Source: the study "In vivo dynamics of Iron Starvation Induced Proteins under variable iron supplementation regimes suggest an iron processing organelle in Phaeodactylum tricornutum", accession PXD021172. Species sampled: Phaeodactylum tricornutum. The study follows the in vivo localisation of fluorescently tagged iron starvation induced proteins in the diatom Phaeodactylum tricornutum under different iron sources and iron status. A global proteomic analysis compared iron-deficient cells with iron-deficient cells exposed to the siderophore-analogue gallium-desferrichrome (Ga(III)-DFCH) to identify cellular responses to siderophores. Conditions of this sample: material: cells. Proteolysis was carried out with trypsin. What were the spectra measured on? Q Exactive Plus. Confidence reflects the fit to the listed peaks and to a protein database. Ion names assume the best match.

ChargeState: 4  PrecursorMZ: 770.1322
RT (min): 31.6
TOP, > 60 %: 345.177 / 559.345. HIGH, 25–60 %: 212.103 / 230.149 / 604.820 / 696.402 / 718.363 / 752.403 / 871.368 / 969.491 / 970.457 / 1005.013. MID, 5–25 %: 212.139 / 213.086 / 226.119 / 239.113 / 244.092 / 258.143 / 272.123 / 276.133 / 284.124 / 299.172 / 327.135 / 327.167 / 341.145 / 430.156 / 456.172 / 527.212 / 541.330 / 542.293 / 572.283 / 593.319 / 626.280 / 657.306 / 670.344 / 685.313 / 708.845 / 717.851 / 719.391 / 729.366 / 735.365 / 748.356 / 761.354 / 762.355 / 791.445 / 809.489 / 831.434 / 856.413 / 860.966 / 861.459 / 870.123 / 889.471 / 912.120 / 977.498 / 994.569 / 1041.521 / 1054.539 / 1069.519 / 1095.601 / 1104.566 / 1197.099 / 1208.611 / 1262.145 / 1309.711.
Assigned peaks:
- 559.35: y(5)+
- 696.40: y(6)+
- 809.49: y(7)+
- 994.57: y(9)+
- 1095.60: y(10)+
- 1309.71: y(12)+
- 860.97: y(16)++
- 889.47: y(17)++
- 593.32: y(17)+++
- 969.49: y(18)++
- 1005.01: y(19)++
- 670.34: y(19)+++
- 1054.54: y(20)++
- 1197.10: y(23)++
- 230.15: b(2)+
- 345.18: b(3)+
- 685.31: b(6)+
- 871.37: b(8)+
- 970.46: b(9)+
- 1069.52: b(10)+
- 541.33: y(5)-H2O+
- 212.14: b(2)-H2O+
- 327.17: b(3)-H2O+
- 1041.52: a(10)+
- 212.10: int PN
- 213.09: int DP
- 244.09: int NE
- 258.14: int EK
- 284.12: int PGE
- 299.17: int GQL
- 341.15: int PNE
- 430.16: int NEGE
- 456.17: int DPNE
- 527.21: int PNEGE
- 626.28: int PNEGEV
Best hit: TKDPNEGEVVAC[Carbamidomethyl]GPGEKDVTGQLHPTTLK
Estimated probability: 0.90
Modifications: carbamidomethylation on C12
Chemical formula: C130H213N37O47S
Calculated monoisotopic mass: 3076.5135 Da
Precursor error: -4.5 ppm
Matched intensity: 68%
Protein match: Uncharacterized protein (PTTT1_LOCUS29696, A0A8J9S7N3)
Protein positions: 33-61
Organism: Phaeodactylum tricornutum
Residues the ladder does not order: T1-K2, P4-E6, G7-E8, P14-K17, D18-V19, G21-Q22, P25-K29